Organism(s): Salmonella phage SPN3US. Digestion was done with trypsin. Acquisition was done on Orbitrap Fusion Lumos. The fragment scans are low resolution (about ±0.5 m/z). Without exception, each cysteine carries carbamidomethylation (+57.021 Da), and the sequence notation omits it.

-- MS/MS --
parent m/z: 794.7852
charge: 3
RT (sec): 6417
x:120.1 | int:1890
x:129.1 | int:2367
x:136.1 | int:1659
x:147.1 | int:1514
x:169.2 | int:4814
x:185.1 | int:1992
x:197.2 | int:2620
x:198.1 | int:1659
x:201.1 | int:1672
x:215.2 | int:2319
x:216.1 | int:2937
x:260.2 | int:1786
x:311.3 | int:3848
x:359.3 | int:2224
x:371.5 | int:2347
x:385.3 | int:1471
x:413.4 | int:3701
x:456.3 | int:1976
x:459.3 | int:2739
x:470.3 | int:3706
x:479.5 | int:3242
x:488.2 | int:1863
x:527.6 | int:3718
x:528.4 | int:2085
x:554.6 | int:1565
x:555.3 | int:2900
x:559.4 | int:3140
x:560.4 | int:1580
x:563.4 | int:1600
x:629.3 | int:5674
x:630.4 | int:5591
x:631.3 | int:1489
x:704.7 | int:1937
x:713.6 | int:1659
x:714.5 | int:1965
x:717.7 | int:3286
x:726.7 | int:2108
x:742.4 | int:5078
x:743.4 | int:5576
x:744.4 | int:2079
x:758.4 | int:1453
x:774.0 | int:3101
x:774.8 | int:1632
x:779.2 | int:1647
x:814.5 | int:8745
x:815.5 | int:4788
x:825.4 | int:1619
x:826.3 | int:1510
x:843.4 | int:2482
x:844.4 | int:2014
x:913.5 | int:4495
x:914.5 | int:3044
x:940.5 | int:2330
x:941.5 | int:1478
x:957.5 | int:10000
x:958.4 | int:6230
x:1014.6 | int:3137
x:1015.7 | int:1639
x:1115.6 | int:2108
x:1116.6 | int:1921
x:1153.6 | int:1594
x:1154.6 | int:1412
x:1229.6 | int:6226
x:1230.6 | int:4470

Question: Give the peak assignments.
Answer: 147.1 (y1 +K), 260.2 (y2 +L), 359.3 (y3 +V), 559.4 (y5 +AE), 630.4 (y6 +A), 743.4 (y7 +I), 814.5 (y8 +A), 913.5 (y9 +V), 1014.6 (y10 +T), 1115.6 (y11 +T), 1229.6 (y12 +N), 713.6 (y14++ +PV), 459.3 (b4), 629.3 (b6 +GI), 742.4 (b7 +I), 843.4 (b8 +T), 957.5 (b9 +N), 479.5 (b9++), 1153.6 (b11 +PV), 129.1 (y1-H2O), 825.4 (b8-H2O), 940.5 (b9-NH3), 488.2 (y4 or a5), 631.3 (y6 M+1), 744.4 (y7 M+1), 815.5 (y8 M+1), 914.5 (y9 M+1), 941.5 (b9-NH3 M+1), 958.4 (b9 M+1), 1015.7 (y10 M+1), 1154.6 (b11 M+1), 1230.6 (y12 M+1)

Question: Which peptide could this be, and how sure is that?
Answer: KACVGIITNPVNTTVAIAAEVLK
Assignment confidence: very high

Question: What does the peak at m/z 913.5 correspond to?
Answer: m/z 913.5 = y9; the last 9 residues (VAIAAEVLK), charge 1+.

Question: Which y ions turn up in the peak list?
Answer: y1, y2, y3, y5, y6, y7, y8, y9, y10, y11, y12 and y14.

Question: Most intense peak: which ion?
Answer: m/z: 957.5 | Ion: b9 | Description: the first 9 residues (KACVGIITN), charge 1+

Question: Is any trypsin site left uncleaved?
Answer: Cleavage did not occur after K1; the total is 1.